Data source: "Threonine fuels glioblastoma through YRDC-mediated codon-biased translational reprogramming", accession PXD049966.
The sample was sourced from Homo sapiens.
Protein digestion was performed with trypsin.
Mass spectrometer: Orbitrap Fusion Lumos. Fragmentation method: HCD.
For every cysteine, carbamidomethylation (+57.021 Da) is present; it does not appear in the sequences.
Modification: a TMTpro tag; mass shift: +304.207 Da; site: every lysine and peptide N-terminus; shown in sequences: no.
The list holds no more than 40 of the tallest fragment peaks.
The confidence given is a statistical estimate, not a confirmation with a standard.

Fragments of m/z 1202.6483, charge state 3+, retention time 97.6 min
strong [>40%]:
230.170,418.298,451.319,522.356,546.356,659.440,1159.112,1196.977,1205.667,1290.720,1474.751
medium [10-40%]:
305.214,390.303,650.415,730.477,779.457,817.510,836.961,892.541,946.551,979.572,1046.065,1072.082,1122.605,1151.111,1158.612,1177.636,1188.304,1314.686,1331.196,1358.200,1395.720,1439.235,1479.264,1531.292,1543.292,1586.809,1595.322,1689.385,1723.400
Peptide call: IQIASESSGIPERPCVLTGTPESIEQAK (prob. 99%)
Modifications: only the fixed ones; Molecular formula: C143[13C]14H263N37[15N]4O52S; Precursor mass error: -1.0 ppm; Share of listed intensity explained: 67%; Bonds covered: 16 of 27; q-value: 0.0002; Protein: Far upstream element-binding protein 3 (FUBP3, Q96I24); Position in protein: 111-138; Taxon: Homo sapiens; Residues whose order the peaks leave open: S7-G9, P11-R13, P14-T20, P21-E22
Annotation:
305.214  tag ion
390.303  a1
418.298  b1
451.319  y1
522.356  y2
546.356  b2
650.415  y3
659.440  b3
730.477  b4
779.457  y4
817.510  b5
836.961  b13++
892.541  y5
946.551  b6
979.572  y6
1158.612  y18++
1159.112  y18++ iso1
1177.636  b9
1196.977  prec-NH3+++
1205.667  y8
1290.720  b10